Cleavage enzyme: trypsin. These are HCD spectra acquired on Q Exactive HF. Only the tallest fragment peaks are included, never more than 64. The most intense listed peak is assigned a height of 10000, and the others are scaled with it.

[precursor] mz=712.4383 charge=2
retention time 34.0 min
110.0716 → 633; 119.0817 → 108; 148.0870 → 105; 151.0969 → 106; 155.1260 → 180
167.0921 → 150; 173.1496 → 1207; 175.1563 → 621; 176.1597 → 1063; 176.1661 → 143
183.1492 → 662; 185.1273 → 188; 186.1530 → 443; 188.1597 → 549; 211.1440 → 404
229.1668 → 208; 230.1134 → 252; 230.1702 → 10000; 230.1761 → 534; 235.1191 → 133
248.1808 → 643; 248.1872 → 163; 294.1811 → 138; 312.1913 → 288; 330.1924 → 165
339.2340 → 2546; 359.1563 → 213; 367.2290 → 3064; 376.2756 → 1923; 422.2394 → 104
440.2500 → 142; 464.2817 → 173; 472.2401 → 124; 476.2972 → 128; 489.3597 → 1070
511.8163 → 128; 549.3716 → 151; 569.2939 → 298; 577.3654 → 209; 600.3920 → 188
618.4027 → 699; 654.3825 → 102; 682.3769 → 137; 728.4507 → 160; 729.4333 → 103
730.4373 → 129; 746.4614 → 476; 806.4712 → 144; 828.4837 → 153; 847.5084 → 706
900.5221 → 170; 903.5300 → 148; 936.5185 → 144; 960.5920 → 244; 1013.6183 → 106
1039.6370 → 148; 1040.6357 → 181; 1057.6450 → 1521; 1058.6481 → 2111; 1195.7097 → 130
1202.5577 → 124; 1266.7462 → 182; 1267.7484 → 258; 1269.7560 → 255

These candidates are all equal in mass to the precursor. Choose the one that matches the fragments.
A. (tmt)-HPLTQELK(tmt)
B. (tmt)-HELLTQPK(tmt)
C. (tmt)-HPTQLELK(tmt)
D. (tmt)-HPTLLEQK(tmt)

Answer: A ((tmt)-HPLTQELK(tmt)).

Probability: 0.99
Ion assignments: 376.2756 is y1 +K(tmt) | 489.3597 is y2 +L | 618.4027 is y3 +E | 746.4614 is y4 +Q | 847.5084 is y5 +T | 960.5920 is y6 +L | 1057.6450 is y7 +P | 367.2290 is b1 +(tmt)-H | 464.2817 is b2 +P | 577.3654 is b3 +L | 806.4712 is b5 +TQ | 600.3920 is y3-H2O | 728.4507 is y4-H2O | 729.4333 is y4-NH3 | 1039.6370 is y7-H2O | 339.2340 is a1 | 549.3716 is a3 | 294.1811 is internal PLT-H2O | 312.1913 is internal PLT | 359.1563 is internal TQE | 440.2500 is internal PLTQ | 472.2401 is internal LTQE | 569.2939 is internal PLTQE | 682.3769 is internal PLTQEL | 110.0716 is immonium H | 230.1702 is whole tag | 1040.6357 is y7-H2O isotope